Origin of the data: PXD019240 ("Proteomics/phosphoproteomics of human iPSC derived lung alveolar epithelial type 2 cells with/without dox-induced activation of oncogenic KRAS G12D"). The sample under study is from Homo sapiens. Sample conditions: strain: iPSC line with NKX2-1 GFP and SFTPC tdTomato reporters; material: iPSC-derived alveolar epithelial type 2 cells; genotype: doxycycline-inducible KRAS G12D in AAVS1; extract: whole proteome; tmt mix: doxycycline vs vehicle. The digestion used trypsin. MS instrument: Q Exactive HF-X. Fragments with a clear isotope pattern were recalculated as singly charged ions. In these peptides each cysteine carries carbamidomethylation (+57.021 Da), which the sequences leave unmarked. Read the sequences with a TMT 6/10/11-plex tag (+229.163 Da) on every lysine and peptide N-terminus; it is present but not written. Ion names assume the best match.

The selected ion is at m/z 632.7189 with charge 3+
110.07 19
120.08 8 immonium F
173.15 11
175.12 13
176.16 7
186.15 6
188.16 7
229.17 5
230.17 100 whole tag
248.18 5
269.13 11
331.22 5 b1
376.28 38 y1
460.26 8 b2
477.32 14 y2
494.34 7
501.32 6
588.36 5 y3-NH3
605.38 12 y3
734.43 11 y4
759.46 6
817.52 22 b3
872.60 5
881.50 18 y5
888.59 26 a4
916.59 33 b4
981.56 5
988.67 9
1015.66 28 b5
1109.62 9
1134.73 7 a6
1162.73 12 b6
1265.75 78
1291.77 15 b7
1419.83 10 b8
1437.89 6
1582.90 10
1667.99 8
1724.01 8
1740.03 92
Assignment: TEKVVFEQTK
Estimated confidence: firm, 99%
Molecular formula: C78[13C]12H149N16[15N]3O24 | From protein: Triosephosphate isomerase (TPI1, P60174) | Organism: Homo sapiens | Cleavage: one end was not made by the enzyme